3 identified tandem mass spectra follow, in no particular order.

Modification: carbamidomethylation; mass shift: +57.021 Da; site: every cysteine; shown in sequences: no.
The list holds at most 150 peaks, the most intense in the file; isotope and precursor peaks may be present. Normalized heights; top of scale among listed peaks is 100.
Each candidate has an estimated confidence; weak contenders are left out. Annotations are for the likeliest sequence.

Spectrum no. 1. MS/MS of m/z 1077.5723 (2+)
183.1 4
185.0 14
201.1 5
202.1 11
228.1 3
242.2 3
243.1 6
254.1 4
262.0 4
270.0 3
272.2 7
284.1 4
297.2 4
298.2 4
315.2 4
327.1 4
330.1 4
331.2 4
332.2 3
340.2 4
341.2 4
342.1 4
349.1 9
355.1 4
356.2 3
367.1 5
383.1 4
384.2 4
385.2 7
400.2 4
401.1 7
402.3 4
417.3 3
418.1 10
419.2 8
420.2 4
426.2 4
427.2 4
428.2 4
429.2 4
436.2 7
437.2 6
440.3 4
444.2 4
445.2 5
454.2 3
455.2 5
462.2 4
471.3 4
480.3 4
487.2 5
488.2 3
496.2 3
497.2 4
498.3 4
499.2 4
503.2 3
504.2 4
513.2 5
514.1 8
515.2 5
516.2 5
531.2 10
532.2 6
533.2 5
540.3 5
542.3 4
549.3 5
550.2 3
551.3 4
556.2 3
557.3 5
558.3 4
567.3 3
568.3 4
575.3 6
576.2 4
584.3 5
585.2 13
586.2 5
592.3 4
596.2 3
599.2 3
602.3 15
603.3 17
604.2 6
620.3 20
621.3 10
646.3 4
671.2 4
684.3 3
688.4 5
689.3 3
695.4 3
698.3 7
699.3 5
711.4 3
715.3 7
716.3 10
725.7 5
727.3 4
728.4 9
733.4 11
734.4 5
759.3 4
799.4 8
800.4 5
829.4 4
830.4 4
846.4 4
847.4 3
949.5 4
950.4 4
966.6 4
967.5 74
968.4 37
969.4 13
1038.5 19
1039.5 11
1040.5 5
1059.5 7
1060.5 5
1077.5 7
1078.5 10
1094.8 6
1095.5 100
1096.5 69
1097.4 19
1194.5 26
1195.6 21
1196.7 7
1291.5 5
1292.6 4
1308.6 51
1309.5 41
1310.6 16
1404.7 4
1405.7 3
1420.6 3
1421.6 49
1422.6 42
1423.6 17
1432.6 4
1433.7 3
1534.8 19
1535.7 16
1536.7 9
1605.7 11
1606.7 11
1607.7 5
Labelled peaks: 185.0 [y1+ +R[+10.0083]], 284.1 [y2+ +V], 355.1 [y3+ +A], 426.2 [y4+ +A], 540.3 [y5+ +N], 671.2 [y6+ +M], 728.4 [y7+ +G], 799.4 [y8+ +A], 967.5 [y10+ +PA], 1038.5 [y11+ +A], 1095.5 [y12+ +G], 1194.5 [y13+ +V], 1308.6 [y14+ +N], 1421.6 [y15+ +L], 1534.8 [y16+ +I], 1605.7 [y17+ +A], 202.1 [b2+ +SN], 349.1 [b3+ +F], 436.2 [b4+ +S], 549.3 [b5+ +L], 620.3 [b6+ +A], 733.4 [b7+ +I], 846.4 [b8+ +L], 1059.5 [b10+ +NV], 949.5 [y10-H2O+], 1404.7 [y15-NH3+], 418.1 [b4-H2O+], 531.2 [b5-H2O+], 602.3 [b6-H2O+], 603.3 [b6-NH3+], 715.3 [b7-H2O+], 716.3 [b7-NH3+], 829.4 [b8-NH3+], 592.3 [a6+], 604.2 [b6-NH3+ isotope], 621.3 [b6+ isotope], 734.4 [b7+ isotope], 800.4 [y8+ isotope], 968.4 [y10+ isotope], 1039.5 [y11+ isotope], 1060.5 [b10+ isotope], 1096.5 [y12+ isotope], 1195.6 [y13+ isotope], 1309.5 [y14+ isotope], 1405.7 [y15-NH3+ isotope], 1422.6 [y15+ isotope], 1535.7 [y16+ isotope], 1606.7 [y17+ isotope]
First choice: SNFSLAILNVGAPAAGMNAAVR[+10.0083], high
Backbone bonds with an ion: 19 of 21
Neutral mass: 2153.130 Da

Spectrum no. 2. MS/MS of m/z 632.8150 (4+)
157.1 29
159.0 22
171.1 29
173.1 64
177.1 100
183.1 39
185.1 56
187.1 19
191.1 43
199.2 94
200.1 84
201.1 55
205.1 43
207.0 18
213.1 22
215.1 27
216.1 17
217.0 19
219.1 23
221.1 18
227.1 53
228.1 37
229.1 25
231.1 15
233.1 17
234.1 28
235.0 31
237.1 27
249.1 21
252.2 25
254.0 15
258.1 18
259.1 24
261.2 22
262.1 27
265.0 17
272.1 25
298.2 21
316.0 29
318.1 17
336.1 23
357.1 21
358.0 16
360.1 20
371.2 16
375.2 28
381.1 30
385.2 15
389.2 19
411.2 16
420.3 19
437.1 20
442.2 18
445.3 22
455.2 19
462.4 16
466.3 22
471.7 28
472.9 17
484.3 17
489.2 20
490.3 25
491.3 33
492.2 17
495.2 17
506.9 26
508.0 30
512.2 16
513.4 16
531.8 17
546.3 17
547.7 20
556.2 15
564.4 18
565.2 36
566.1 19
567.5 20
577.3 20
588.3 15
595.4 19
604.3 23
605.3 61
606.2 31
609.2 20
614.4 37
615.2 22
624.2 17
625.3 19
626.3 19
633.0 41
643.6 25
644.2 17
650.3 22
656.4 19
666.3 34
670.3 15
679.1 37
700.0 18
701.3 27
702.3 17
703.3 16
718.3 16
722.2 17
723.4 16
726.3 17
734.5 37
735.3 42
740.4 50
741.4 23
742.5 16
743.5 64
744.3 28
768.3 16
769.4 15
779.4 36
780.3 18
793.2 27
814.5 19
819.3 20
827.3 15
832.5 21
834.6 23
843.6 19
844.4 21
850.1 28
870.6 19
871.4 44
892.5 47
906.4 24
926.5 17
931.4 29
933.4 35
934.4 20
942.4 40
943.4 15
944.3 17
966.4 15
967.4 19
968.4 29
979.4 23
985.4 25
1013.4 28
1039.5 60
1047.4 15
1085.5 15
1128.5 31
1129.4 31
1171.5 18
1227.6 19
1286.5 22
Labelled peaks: 389.2 [y3+ +PHK[+8.0142]], 626.3 [y5+ +AR[+10.0083]], 740.4 [y6+ +N], 871.4 [y7+ +M], 942.4 [y8+ +A], 1013.4 [y9+ +A], 1128.5 [y10+ +D], 1227.6 [y11+ +V], 614.4 [y11++], 679.1 [y12++ +E], 743.5 [y13++ +E], 205.1 [b2+ +GF], 262.1 [b3+ +G], 609.2 [b6+ +FVT], 944.3 [b9+ +YAT], 187.1 [b2-H2O+], 177.1 [a2+], 234.1 [a3+], 741.4 [y6+ isotope], 943.4 [y8+ isotope]
First choice: GFGFVTYATVEEVDAAMNAR[+10.0083]PHK[+8.0142], high
Backbone bonds with an ion: 14 of 22
Neutral mass: 2527.231 Da

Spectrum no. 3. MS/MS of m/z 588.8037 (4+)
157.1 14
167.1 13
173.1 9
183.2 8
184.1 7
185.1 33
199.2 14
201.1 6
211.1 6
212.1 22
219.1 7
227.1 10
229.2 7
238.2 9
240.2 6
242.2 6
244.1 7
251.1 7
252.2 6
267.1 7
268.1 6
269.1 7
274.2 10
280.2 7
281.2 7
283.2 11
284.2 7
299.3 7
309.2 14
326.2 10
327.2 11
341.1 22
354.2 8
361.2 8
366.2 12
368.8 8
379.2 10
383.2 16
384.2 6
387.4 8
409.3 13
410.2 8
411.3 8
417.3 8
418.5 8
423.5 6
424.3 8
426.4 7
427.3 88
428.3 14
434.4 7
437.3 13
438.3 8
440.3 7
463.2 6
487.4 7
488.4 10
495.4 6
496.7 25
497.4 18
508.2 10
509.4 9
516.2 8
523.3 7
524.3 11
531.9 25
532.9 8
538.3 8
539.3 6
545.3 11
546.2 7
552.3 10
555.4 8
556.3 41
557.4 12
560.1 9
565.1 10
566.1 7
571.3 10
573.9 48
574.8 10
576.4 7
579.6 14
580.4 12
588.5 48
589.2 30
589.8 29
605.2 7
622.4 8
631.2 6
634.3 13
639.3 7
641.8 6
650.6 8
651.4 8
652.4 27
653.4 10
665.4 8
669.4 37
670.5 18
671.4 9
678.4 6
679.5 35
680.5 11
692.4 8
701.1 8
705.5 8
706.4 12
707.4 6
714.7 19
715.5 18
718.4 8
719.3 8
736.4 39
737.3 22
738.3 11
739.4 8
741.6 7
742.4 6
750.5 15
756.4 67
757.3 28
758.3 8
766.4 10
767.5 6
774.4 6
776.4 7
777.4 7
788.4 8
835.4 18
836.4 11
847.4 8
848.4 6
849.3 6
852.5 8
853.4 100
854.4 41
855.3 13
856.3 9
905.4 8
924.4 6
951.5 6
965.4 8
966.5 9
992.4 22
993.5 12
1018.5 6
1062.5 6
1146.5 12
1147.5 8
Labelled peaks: 185.1 [y1+ +R[+10.0083]], 299.3 [y2+ +N], 427.3 [y3+ +Q], 556.3 [y4+ +E], 669.4 [y5+ +L], 756.4 [y6+ +S], 853.4 [y7+ +P], 924.4 [y8+ +A], 555.4 [y11++ +GGA], 274.2 [b2+ +K[+8.0142]H], 524.3 [b4+ +HL], 652.4 [b5+ +Q], 992.4 [b8+ +PEN], 545.3 [b9++ +P], 1146.5 [b10+ +G], 573.9 [b10++], 622.4 [b11++ +P], 679.5 [b13++ +GG], 750.5 [b15++ +AA], 167.1 [y1-H2O+], 281.2 [y2-H2O+], 409.3 [y3-H2O+], 835.4 [y7-H2O+], 634.3 [b5-H2O+], 428.3 [y3+ isotope], 557.4 [y4+ isotope], 653.4 [b5+ isotope], 670.5 [y5+ isotope], 757.3 [y6+ isotope], 854.4 [y7+ isotope], 993.5 [b8+ isotope], 1147.5 [b10+ isotope]
First choice: K[+8.0142]HHLQPENPGPGGAAPSLEQNR[+10.0083], high
Backbone bonds with an ion: 16 of 21
Neutral mass: 2351.186 Da

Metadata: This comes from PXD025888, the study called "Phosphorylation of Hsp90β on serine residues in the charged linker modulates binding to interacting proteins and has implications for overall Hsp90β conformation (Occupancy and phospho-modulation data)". The sample under study is from Homo sapiens. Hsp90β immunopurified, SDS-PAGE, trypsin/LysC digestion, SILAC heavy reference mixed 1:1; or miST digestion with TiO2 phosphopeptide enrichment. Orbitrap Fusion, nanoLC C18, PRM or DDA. Spectrometer: Orbitrap Fusion. The fragment scans are low resolution (about ±0.5 m/z).